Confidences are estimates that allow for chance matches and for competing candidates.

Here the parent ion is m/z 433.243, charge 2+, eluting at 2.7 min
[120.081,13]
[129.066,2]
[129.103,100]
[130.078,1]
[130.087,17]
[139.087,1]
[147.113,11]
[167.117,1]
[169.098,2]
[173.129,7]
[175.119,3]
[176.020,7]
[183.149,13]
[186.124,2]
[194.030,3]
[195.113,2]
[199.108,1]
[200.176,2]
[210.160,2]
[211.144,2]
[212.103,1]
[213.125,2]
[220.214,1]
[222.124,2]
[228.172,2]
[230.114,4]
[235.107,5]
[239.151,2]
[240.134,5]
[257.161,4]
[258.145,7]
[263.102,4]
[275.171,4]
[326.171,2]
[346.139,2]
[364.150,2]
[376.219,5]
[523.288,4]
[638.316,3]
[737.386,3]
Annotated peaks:
immonium F 120.08
y1-H2O 129.10
y1-NH3 130.09
y1 147.11
a2 200.18
b2-H2O 210.16
b2-NH3 211.14
b2 228.17
y2-H2O 257.16
y2-NH3 258.15
y2 275.17
b3-NH3 326.17
DFT-H2O internal 346.14
DFT internal 364.15
y3 376.22
y4 523.29
y5 638.32
y6 737.39
Match: KVDFTQK
Certainty: 99%
Molecular formula: C39H64N10O12; Calculated mass: 864.4705 Da; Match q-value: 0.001; Neutral mass: 864.471 Da; Residues the ladder does not order: none

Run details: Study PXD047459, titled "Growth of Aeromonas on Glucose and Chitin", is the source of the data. The study's record names Aeromonas bestiarum and Aeromonas rivuli. Two Aeromonas strains found in drinking water distribution systems were grown in biological triplicate shake flasks on M9 minimal medium with either glucose or amorphous chitin as the sole carbon (and, for chitin, nitrogen) source. Cell pellets and culture supernatants (secretome) were harvested at the growth plateau and analysed by label-free quantitative shotgun proteomics. The aim was to find the enzymes, transporters and pathways used to degrade and use chitin. Conditions of this sample: strain: DSM 13956; material: culture supernatant (secretome); medium: M9 minimal medium with amorphous chitin 0.5 g/L. Digested with trypsin. The instrument was Q Exactive HF, and the fragmentation method was HCD.